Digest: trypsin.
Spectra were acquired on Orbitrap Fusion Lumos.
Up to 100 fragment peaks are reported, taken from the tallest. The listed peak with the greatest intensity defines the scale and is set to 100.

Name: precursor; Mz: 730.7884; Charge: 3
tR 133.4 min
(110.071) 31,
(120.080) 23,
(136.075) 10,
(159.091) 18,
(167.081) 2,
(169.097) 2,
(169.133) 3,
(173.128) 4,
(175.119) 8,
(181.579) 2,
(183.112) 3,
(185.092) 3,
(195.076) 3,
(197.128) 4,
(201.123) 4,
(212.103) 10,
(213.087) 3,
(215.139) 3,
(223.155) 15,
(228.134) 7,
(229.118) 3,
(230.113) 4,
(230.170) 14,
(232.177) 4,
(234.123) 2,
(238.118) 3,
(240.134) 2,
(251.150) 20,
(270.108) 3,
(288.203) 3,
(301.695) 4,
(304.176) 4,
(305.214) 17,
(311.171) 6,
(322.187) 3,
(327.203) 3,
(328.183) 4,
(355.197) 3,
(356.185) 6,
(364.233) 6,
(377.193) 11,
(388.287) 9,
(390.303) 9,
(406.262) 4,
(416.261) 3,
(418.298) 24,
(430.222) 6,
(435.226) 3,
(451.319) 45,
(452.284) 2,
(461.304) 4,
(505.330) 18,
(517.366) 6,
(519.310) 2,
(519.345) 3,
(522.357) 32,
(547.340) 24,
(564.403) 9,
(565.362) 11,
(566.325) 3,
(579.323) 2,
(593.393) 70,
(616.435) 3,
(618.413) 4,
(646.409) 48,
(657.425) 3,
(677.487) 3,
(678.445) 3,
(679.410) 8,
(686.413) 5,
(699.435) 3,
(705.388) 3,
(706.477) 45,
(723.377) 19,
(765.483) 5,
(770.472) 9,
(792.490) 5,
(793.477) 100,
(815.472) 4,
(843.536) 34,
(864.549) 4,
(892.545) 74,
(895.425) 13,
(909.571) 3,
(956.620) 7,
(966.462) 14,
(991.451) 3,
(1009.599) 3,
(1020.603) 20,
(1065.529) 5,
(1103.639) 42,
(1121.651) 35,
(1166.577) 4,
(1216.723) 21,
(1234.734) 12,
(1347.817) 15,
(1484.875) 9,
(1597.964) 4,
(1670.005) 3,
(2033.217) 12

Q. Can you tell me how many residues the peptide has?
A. It has 14 residues.

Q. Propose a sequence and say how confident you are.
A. {"[TMTpro]-IEVFVQTLLHLAAK[TMTpro]": 0.99}

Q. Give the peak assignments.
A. {"451.319": "y1", "522.357": "y2", "593.393": "y3", "706.477": "y4", "843.536": "y5", "956.620": "y6", "418.298": "b1", "547.340": "b2", "646.409": "b3", "793.477": "b4", "892.545": "b5", "1020.603": "b6", "1121.651": "b7", "1234.734": "b8", "1347.817": "b9", "1484.875": "b10", "1597.964": "b11", "505.330": "y2-NH3", "1103.639": "b7-H2O", "1216.723": "b8-H2O", "390.303": "a1", "519.345": "a2", "618.413": "a3", "765.483": "a4", "864.549": "a5", "197.128": "TL-H2O internal", "201.123": "EV-CO internal", "212.103": "QT-H2O internal", "215.139": "TL internal", "223.155": "LH-CO internal", "228.134": "VQ internal", "229.118": "EV internal", "230.113": "QT internal", "251.150": "LH internal", "322.187": "HLA internal", "364.233": "LLH internal", "110.071": "immonium H", "120.080": "immonium F", "305.214": "whole tag"}

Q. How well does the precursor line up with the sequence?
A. Since the calculated m/z is 730.7884, the error works out to 0.0 ppm.

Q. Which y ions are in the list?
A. y1, y2, y3, y4, y5 and y6.

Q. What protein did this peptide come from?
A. Nuclear cap-binding protein subunit 1 (Ncbp1, Q3UYV9), residues 544 to 557.

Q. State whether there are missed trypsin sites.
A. None.